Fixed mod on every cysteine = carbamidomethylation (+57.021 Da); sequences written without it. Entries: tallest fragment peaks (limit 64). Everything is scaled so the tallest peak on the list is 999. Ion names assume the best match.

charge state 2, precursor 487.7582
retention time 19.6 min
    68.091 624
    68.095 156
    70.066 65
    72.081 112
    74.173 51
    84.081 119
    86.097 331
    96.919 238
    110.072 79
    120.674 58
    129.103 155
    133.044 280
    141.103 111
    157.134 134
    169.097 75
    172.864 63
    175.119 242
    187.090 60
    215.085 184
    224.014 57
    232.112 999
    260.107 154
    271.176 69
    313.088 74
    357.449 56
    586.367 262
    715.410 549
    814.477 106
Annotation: y1 at 175.119; y5 at 586.367; y6 at 715.410; y7 at 814.477; b2 at 260.107; y2-NH3 at 271.176; a1 at 133.044; a2 at 232.112; imm. V at 72.081; imm. L/I at 86.097
Peptide candidates:
- CVEGQLLR (high)
Modifications: only the fixed ones
Formula: C40H71N13O13S
Calculated mass: 973.5015 Da
Error: +0.4 ppm
Matched intensity: 57%
Bond coverage: 4 of 7
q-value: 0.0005
From protein: Pseudouridylate synthase 7 homolog (PUS7, Q96PZ0)
Protein positions: 443-450
Order taken from the database: G4-L7

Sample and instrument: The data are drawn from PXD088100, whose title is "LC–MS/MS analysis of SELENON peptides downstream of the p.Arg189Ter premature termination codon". The sample derives from Homo sapiens. Conditions of this sample: strain: HEK293; material: cultured cells; genotype: expressing SELENON R189* nonsense variant (FLAG-tagged); treatment: sodium selenite; dose: 1 µM; extract: FLAG immunoprecipitation, gel-separated. Digestion of the proteins employed trypsin. Spectra were acquired by HCD fragmentation; the instrument was Q Exactive.